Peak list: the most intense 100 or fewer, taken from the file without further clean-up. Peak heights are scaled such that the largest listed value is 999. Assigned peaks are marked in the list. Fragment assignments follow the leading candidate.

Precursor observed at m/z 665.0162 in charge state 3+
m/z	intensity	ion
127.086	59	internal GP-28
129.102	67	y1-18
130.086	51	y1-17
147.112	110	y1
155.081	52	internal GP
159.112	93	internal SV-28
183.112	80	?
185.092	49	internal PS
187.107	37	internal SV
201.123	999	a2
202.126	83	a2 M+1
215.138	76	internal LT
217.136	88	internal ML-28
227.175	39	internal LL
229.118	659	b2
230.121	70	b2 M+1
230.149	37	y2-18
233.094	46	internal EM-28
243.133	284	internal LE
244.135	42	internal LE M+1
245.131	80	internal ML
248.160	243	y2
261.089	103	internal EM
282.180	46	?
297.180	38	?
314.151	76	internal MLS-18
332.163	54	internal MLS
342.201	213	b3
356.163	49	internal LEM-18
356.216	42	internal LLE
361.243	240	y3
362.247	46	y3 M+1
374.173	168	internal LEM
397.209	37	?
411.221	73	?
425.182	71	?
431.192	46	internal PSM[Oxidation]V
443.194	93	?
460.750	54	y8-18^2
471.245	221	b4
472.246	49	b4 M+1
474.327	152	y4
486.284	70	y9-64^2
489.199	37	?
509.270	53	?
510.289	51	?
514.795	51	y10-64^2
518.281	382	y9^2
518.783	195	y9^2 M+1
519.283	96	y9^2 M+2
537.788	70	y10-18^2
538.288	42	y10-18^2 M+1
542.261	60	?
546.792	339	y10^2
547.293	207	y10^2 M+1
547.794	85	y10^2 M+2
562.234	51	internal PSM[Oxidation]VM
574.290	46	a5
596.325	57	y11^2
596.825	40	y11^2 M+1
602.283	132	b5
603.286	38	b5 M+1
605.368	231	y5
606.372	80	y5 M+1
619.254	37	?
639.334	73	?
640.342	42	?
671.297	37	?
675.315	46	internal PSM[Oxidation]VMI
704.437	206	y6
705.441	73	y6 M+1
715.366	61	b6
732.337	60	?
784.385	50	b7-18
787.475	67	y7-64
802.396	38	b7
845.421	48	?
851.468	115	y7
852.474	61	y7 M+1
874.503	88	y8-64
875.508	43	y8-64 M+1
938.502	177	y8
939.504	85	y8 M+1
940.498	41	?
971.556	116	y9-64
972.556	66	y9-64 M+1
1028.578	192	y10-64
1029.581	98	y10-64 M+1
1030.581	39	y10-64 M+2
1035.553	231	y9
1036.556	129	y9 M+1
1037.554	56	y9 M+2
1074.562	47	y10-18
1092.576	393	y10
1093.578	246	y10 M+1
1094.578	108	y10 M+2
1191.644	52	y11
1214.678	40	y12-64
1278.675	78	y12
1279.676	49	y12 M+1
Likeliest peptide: DLLEMLSVGPSM[Oxidation]VMILTK
Match confidence: high, 99%
Could also be: none
Modifications: oxidation on M12; Monoisotopic mass: 1992.0345 Da; Precursor error: -3.9 ppm; Share of listed intensity explained: 91%; Cleavages seen: 16 of 17; Source protein: Thioredoxin domain-containing protein 3 (NME8, Q8N427); Protein positions: 508-525; Organism: Homo sapiens; Neutral mass: 1992.027 Da

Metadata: Sample: Homo sapiens. The proteins had been digested by trypsin. Spectra were acquired by HCD fragmentation.